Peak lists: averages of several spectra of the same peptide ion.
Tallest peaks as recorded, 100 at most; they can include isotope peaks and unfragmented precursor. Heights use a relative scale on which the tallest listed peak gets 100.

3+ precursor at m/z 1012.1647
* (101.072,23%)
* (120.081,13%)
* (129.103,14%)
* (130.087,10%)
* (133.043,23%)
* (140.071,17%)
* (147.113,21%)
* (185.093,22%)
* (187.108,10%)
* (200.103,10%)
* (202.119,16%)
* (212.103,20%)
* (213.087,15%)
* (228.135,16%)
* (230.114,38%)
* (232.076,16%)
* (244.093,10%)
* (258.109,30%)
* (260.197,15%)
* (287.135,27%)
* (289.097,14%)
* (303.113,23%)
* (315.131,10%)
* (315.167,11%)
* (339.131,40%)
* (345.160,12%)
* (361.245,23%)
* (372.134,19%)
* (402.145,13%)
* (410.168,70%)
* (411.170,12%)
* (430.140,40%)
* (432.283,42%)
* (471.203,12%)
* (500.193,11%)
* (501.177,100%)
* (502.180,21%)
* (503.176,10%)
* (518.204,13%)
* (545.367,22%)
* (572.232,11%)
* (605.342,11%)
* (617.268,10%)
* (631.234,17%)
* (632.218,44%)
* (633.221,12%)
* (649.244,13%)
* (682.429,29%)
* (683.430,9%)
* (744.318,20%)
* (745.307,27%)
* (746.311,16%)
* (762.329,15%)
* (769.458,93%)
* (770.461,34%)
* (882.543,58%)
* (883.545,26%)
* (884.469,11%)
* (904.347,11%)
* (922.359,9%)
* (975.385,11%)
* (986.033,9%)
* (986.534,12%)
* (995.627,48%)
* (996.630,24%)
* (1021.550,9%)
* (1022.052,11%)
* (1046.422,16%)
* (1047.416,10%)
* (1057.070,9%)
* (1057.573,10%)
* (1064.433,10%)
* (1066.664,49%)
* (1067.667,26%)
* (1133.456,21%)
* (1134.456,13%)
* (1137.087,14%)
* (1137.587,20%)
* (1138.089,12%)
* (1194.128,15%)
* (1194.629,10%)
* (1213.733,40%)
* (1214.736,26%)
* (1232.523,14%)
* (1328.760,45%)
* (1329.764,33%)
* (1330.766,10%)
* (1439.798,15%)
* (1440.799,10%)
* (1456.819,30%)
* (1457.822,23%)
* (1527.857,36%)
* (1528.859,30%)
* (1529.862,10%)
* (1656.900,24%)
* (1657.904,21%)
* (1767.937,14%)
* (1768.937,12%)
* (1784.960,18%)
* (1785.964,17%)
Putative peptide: QTGC[Carbamidomethyl]AMLC[Carbamidomethyl]AASVQEAQDFALISHIATLK
Match confidence: firm, 99%
Competing matches: nothing close
Modifications: carbamidomethylation on C4 and carbamidomethylation on C8
Elemental formula: C129H212N36O42S3
Monoisotopic mass: 3033.4722 Da
Intensity explained: 88%
Backbone bonds with an ion: 24 of 27
Residues whose order the peaks leave open: Q1-T2, C4-A5, S11-V12
Fragment assignments: 501.177: b5-17, 769.458: y7, 882.543: y8, 1066.664: y10, 995.627: y9, 1328.760: y12, 632.218: b6-17, 432.283: y4, 1213.733: y11, 430.140: b4-17, 230.114: b2, 1527.857: y14, 770.461: y7 13C, 1329.764: y12 13C, 1456.819: y13, 258.109: internal QE, 1528.859: y14 13C, 682.429: y6, 745.307: b7-17, 287.135: b3, 1067.667: y10 13C, 883.545: y8 13C, 1214.736: y11 13C, 996.630: y9 13C, 1656.900: y15, 101.072: a1, 303.113: internal C[Carbamidomethyl]AA, 361.245: y3, 133.043: imm C(cam), 1457.822: y13 13C, 545.367: y5, 147.113: y1, 1657.904: y15 13C, 502.180: b5-17 13C, 1133.456: b11-18, 1137.587: y21(2+) 13C, 212.103: b2-18, 744.318: b7-18, 1784.960: y16, 631.234: b6-18, 1785.964: y16 13C, 232.076: internal C[Carbamidomethyl]A, 746.311: b7-17 13C, 228.135: internal VQ, 1046.422: b10-18, 202.119: a2, 762.329: b7, 260.197: y2, 213.087: b2-17, 1439.798: y13-17, 1767.937: y16-17, 1232.523: b12-18, 1137.087: y21(2+), 129.103: y1-18, 289.097: internal GC[Carbamidomethyl]A, 120.081: imm F, 649.244: b6, 518.204: b5, 1134.456: b11-18 13C, 633.221: b6-17 13C, 1138.089: y21(2+) 13C2, 1768.937: y16-17 13C, 345.160: internal LC[Carbamidomethyl]A, 986.534: y18(2+) 13C, 884.469: y16-17(2+), 975.385: b9-18, 1022.052: y19(2+) 13C, 315.167: internal SVQ, 904.347: b8-18, 500.193: b5-18, 1440.799: y13-17 13C, 315.131: internal AQD, 1529.862: y14 13C2, 1057.573: y20(2+) 13C, 503.176: b5-17 13C2, 244.093: internal QD, 1330.766: y12 13C2, 130.087: y1-17, 200.103: internal AQ, 1047.416: b10-18 13C, 1064.433: b10, 187.108: internal SV, 986.033: y18(2+), 922.359: b8, 1057.070: y20(2+), 683.430: y6 13C, 1021.550: y19(2+)

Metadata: The material is from Escherichia coli. Fragment ions were generated by HCD.